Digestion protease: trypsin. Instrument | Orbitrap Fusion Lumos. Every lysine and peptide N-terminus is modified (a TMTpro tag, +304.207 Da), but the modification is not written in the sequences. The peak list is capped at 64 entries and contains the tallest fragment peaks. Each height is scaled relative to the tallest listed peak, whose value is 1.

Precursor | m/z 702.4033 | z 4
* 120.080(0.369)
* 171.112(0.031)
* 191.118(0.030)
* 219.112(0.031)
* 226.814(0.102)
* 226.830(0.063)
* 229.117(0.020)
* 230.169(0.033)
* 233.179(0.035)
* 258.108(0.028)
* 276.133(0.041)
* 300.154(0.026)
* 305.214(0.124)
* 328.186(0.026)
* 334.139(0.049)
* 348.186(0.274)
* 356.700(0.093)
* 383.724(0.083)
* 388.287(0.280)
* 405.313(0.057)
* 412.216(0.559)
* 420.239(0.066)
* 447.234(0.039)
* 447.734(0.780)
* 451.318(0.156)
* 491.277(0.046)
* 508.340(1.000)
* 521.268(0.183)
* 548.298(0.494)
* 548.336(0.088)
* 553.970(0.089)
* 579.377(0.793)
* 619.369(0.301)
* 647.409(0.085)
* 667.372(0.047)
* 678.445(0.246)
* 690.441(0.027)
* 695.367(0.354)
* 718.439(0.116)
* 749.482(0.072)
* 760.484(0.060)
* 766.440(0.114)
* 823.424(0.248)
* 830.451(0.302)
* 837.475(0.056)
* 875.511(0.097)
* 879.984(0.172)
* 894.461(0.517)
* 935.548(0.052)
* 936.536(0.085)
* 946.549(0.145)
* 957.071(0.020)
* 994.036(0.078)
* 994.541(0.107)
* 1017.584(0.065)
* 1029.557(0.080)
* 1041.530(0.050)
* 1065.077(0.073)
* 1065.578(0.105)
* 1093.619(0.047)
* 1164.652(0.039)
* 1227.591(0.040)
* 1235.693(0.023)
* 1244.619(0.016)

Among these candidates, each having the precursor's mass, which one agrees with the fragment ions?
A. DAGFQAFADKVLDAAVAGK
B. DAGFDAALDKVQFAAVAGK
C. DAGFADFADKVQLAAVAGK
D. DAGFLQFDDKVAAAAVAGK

A, which is DAGFQAFADKVLDAAVAGK.

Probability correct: 99%
Peak assignments: y(2) at 508.34, y(3) at 579.38, b(6) at 894.46, b(3) at 548.30, imm F at 120.08, b(4) at 695.37, b(10)^2+ at 830.45, int(ADK) at 619.37, b(5) at 823.42, y(4) at 678.45, b(11)^2+ at 879.98, y(1) at 451.32, cleaved tag at 305.21, int(ADKV) at 718.44, int(FADK) at 766.44, b(13)^2+ M+1 at 994.54, b(15)^2+ M+1 at 1065.58, int(DK) at 548.34, b(14)^2+ at 1029.56, b(13)^2+ at 994.04, b(15)^2+ at 1065.08, y(5) at 749.48, b(1) at 420.24, int(DKVL) at 760.48, y(7) at 935.55, b(7) at 1041.53, int(FAD) at 334.14, a(4) at 667.37, b(2) at 491.28, int(FQ) at 276.13, b(9) at 1227.59, int(AV) at 171.11, int(AF) at 219.11, int(AF-CO) at 191.12, int(DAA) at 258.11, int(VLD) at 328.19, int(LDA) at 300.15, int(LD) at 229.12, y(13)^2+ at 957.07